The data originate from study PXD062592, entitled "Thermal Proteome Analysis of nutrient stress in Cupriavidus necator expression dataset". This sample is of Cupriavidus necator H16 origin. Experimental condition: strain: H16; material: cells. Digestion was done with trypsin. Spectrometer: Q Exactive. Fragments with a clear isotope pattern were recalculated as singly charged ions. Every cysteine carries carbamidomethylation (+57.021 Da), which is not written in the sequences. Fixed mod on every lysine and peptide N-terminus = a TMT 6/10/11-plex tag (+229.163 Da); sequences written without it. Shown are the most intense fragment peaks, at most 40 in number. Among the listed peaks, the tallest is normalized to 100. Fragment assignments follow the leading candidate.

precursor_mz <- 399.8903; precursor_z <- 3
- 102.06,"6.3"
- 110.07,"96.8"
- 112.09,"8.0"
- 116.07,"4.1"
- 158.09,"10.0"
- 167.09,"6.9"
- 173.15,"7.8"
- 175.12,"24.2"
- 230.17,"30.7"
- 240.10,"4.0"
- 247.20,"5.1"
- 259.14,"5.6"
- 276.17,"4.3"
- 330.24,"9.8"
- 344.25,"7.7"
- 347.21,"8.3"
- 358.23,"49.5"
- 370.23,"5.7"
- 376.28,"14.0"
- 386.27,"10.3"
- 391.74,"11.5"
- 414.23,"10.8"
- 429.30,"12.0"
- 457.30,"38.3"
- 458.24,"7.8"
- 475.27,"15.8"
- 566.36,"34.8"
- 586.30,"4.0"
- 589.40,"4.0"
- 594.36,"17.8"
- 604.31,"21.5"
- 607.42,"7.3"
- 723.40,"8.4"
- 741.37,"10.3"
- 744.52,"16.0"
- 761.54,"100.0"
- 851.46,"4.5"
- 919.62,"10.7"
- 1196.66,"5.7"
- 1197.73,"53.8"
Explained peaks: 175.12 = y1 +R, 276.17 = y2 +T, 347.21 = y3 +A, 475.27 = y4 +Q, 604.31 = y5 +E, 741.37 = y6 +H, 358.23 = b1 +Q, 457.30 = b2 +V, 594.36 = b3 +H, 723.40 = b4 +E, 851.46 = b5 +Q, 158.09 = y1-NH3, 259.14 = y2-NH3, 458.24 = y4-NH3, 586.30 = y5-H2O, 330.24 = a1, 429.30 = a2, 566.36 = a3, 102.06 = E immonium, 110.07 = H immonium, 112.09 = R-NH3 immonium, 230.17 = whole tag
Top candidate: QVHEQATR (99%)
Mods: only the fixed ones; Calculated monoisotopic mass: 1196.6465 Da; Precursor mass error: +2.2 ppm; Bonds covered: 7 of 7; Residues the ladder does not order: none